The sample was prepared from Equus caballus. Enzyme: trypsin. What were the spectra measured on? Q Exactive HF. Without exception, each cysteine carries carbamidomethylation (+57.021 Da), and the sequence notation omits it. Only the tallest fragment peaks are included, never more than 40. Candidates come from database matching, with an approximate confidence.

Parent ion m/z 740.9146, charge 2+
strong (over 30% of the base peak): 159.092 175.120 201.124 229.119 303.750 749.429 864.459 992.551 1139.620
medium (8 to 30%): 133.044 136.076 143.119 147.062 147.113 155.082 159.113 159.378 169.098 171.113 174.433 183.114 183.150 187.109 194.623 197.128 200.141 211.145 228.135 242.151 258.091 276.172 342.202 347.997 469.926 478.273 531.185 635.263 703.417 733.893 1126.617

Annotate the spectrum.
  143.12 internal LG-CO
  171.11 internal LG
  175.12 y1
  201.12 a2
  229.12 b2
  242.15 internal ALG
  276.17 internal FK
  342.20 b3
  478.27 y4
  749.43 y7
  864.46 y8
  992.55 y9
  1139.62 y10

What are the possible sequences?
1. DLLFKDSALGFVR | 0.99

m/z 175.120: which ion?
The ion y1 accounts for m/z 175.120: the last residue (R), charge 1+.